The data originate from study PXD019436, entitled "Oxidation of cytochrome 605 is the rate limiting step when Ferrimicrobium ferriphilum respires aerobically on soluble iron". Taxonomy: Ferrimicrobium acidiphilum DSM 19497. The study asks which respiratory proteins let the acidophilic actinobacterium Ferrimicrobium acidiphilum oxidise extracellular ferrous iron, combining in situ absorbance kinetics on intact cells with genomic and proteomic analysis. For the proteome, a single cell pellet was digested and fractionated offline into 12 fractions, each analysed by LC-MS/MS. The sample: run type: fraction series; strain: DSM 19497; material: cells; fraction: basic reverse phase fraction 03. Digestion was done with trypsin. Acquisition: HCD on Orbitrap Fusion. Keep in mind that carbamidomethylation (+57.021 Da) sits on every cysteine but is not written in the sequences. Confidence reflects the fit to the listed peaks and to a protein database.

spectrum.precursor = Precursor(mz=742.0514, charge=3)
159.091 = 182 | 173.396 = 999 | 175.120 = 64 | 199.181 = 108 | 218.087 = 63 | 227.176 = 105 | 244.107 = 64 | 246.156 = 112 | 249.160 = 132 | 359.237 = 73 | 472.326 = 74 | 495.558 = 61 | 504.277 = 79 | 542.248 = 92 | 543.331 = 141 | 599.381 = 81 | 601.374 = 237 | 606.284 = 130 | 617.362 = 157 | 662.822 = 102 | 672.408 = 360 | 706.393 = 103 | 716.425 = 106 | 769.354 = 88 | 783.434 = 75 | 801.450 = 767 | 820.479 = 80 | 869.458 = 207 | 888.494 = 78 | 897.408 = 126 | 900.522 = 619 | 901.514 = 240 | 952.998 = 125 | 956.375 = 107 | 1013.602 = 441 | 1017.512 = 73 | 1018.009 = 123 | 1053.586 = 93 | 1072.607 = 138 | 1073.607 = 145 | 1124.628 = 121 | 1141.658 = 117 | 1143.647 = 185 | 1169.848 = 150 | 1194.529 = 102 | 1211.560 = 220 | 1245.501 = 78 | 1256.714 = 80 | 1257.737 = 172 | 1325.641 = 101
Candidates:
1. YIGSSNFAGWQLVEAELLAR (confidence 99%)
PTMs: none | Formula: C102H154N26O30 | Matched intensity: 49% | Backbone bonds with an ion: 12 of 19 | Protein match: L-glyceraldehyde 3-phosphate reductase (gpr2, A0A0D8FTV8) | Residues: 145-164
Marked peaks: 159.09 -> immonium W, 175.12 -> y1, 199.18 -> int LL-CO, 227.18 -> int LL, 244.11 -> int GW, 246.16 -> y2, 249.16 -> a2, 359.24 -> y3, 472.33 -> y4, 601.37 -> y5, 672.41 -> y6, 769.35 -> b7, 783.43 -> y7-H2O, 801.45 -> y7, 897.41 -> b9, 900.52 -> y8, 1013.60 -> y9, 1124.63 -> y10-NH3, 1141.66 -> y10, 1194.53 -> b11-NH3, 1211.56 -> b11
Probable co-eluting peptide: SDVAM(+15.99)YDSAFAALYYPWIK (3+), giving 543.33 -> y4, 706.39 -> y5, 869.46 -> y6, 956.38 -> b9, 1053.59 -> y8